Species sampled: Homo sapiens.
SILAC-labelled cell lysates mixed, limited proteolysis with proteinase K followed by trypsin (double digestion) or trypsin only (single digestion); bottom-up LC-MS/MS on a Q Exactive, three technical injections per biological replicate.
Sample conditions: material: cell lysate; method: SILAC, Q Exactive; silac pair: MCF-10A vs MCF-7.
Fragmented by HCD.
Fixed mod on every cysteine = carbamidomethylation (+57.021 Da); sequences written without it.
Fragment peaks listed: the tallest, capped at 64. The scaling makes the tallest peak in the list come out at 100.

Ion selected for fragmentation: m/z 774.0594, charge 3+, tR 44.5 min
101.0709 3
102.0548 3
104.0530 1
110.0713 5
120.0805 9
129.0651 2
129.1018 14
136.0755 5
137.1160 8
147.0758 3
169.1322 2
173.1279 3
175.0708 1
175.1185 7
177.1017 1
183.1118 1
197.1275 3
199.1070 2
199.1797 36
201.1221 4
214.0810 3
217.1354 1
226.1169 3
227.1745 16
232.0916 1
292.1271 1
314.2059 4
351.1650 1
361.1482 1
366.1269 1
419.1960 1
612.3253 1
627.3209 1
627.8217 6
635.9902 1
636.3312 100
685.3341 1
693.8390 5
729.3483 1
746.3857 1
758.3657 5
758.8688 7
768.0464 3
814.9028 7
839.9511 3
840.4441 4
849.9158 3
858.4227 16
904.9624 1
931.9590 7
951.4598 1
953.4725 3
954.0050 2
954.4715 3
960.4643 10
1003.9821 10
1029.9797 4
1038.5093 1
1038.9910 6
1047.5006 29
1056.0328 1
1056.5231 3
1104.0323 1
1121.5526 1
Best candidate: LLSSGFSLEDPQTHSNRIYR (99%)
Mods: none; Calculated mass: 2319.1608 Da; Precursor mass error: -1.9 ppm; Explained intensity: 82%; Protein match: Heat shock protein HSP 90-beta (HSP90AB1, P08238); Organism: Homo sapiens; Neutral mass: 2319.156 Da
Annotated peaks:
175.1185: y1
636.3312: y10++
693.8390: y11++
758.3657: y12++
814.9028: y13++
858.4227: y14++
931.9590: y15++
960.4643: y16++
1003.9821: y17++
1047.5006: y18++
1104.0323: y19++
227.1745: b2
314.2059: b3
627.3209: y10-H2O++
627.8217: y10-NH3++
685.3341: y11-NH3++
849.9158: y14-NH3++
951.4598: y16-H2O++
1038.9910: y18-NH3++
199.1797: a2
768.0464: p-H2O+++
147.0758: internal-SS-CO
173.1279: internal-LS-CO
175.0708: internal-SS
183.1118: internal-LS-H2O
201.1221: internal-LS
214.0810: internal-SSG-H2O
226.1169: internal-PQ
232.0916: internal-SSG
292.1271: internal-SGF
101.0709: Q immonium
102.0548: E immonium
110.0713: H immonium
120.0805: F immonium
136.0755: Y immonium
758.8688: y12++ iso1